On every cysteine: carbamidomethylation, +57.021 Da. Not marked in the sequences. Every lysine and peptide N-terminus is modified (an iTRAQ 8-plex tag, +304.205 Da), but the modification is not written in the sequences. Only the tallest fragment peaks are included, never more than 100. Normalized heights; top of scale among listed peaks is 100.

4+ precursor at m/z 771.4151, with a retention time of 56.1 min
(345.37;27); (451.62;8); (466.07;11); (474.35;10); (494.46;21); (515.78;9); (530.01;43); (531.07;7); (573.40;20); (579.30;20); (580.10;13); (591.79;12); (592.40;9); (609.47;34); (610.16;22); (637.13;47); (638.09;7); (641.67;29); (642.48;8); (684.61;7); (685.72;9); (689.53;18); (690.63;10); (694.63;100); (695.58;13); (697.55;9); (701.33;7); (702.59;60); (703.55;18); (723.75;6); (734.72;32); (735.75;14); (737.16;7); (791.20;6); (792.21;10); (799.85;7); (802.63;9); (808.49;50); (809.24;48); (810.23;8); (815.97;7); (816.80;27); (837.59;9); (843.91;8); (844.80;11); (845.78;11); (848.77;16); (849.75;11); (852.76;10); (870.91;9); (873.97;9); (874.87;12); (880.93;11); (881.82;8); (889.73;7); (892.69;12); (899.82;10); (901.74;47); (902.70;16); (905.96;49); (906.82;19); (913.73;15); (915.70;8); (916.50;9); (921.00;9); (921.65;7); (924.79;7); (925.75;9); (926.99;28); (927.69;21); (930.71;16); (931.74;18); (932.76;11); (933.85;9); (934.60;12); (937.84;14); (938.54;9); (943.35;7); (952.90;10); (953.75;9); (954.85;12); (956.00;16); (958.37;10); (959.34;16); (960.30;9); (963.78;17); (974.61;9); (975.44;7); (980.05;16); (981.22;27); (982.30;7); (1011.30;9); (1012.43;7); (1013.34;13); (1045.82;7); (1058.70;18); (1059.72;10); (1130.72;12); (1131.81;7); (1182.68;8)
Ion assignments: b10 2+ 694.63, y6 702.59, b12 2+ 808.49, y13 2+ 905.96, b9 2+ 637.13, b14 2+ 901.74, b7 2+ 530.01, y10 2+ 734.72, y3 or b3 2+ 345.37, b6 2+ 494.46, y5 573.40, b3 689.53, y6 isotope 703.55, b7 1058.70, y14 2+ 963.78, b5 930.71, y12 2+ 848.77, y15 2+ 1013.34, b5 2+ 466.07, y4 474.35, y11 2+ 792.21, b3 isotope 690.63, b7 isotope 1059.72, b4 802.63
Leading candidate: LRDLQGAVDDLDADM(+15.99)KEVEAVR (almost certain, 99%)
Formula: C116[13C]14H220N36[15N]2O45S | Calculated monoisotopic mass: 3081.6226 Da | Intensity explained: 42% | Backbone bonds with an ion: 14 of 21 | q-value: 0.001 | Source protein: Utrophin (Utrn, G3V7L1) | Location: 2680-2701 | Measured neutral mass: 3081.631 Da

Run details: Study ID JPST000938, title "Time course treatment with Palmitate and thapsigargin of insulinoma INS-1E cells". Taxon: Rattus rattus. Sample details: material: INS-1E insulinoma cells; strain: INS-1E. The proteins were cleaved with trypsin. Instrument: LTQ Orbitrap Velos; fragmentation: CID. MS2 resolution: low (0.5 m/z tolerance).